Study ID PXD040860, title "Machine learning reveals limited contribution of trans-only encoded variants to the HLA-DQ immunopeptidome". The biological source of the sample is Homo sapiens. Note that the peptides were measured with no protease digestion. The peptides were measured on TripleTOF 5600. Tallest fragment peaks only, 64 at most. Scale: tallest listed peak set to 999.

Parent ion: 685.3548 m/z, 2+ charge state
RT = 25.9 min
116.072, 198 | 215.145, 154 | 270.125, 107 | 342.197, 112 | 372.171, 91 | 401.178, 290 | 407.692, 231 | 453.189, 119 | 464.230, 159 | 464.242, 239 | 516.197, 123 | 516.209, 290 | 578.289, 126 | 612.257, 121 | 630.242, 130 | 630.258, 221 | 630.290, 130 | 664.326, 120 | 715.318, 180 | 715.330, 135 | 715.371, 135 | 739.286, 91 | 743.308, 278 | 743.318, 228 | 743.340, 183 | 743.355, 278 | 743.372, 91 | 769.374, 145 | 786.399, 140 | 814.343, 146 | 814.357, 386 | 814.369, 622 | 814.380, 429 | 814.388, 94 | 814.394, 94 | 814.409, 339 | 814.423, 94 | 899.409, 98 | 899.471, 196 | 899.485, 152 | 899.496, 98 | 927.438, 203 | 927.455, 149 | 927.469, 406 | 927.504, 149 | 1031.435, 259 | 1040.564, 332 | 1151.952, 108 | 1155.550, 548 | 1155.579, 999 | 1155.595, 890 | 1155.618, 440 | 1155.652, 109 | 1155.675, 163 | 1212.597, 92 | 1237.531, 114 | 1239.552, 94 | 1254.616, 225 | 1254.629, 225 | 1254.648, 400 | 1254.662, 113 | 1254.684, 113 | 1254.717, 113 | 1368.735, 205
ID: REDDNIAIIDVP
How sure: 0.99
PTMs: none
Elemental formula: C58H96N16O22
Monoisotopic mass: 1368.6885 Da
Precursor mass error: +4.8 ppm
Matched intensity: 30%
Backbone bonds with an ion: 9 of 11
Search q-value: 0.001
Protein match: Integral membrane protein 2A (ITM2A, O43736)
Taxon: Homo sapiens
Order not fixed by the main ion series: R1-D3
Peak annotations: 116.07 = y1, 215.15 = y2, 372.17 = b6^2+, 401.18 = b3, 407.69 = b7^2+, 464.23 = b8^2+, 516.21 = b4, 578.29 = b10^2+, 612.26 = b5-18, 630.24 = b5, 715.33 = a6, 743.34 = b6, 814.37 = b7, 899.47 = a8, 927.46 = b8, 1040.56 = b9, 1155.55 = b10, 1254.63 = b11